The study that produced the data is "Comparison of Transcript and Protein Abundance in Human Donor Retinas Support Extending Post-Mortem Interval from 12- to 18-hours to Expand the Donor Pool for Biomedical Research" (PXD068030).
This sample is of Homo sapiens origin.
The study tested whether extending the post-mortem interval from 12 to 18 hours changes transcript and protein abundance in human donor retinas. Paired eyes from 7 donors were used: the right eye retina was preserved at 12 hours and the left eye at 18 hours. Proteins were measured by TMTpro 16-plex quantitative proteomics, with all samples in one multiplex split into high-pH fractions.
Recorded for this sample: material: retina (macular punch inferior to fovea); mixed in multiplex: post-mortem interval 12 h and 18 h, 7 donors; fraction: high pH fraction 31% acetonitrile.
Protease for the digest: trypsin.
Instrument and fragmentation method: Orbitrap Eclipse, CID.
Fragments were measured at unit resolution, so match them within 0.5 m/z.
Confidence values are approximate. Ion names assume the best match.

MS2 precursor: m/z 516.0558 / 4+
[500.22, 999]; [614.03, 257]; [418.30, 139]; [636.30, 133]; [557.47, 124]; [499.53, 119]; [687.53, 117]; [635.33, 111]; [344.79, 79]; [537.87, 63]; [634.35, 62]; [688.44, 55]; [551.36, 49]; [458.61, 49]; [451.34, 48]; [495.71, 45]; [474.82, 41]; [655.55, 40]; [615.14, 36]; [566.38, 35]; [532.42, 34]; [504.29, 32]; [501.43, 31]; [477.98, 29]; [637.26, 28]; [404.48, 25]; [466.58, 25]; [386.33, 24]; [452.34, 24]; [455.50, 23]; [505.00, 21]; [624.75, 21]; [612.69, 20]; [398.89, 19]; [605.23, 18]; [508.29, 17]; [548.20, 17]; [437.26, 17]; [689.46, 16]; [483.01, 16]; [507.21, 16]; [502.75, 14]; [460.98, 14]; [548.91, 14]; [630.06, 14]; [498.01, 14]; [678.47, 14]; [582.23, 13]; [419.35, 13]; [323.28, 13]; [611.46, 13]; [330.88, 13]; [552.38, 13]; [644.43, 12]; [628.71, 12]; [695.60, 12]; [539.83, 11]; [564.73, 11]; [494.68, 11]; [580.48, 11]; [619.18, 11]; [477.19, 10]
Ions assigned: 451.34 y(1) +K(+304.21) | 566.38 y(2) +D | 500.22 y(3)²⁺ +K(+304.21) | 557.47 y(4)²⁺ +D | 614.03 y(5)²⁺ +L | 687.53 y(6)²⁺ +M(+15.99) | 551.36 b(2) +(+304.21)-VF | 418.30 b(4)²⁺ +HM(+15.99) | 474.82 b(5)²⁺ +L | 499.53 b(7)³⁺ +DK(+304.21) | 552.38 b(2)+i
Peptide call: (+304.21)-VFHM(+15.99)LDK(+304.21)DK(+304.21)
Certainty: 99%
Chemical formula: C75[13C]21H156N16[15N]6O24S; Error: +1.5 ppm; Matched intensity: 58%; Source protein: Parvalbumin alpha (PVALB, P20472); Position in protein: 47-55; Observed mass: 2060.194 Da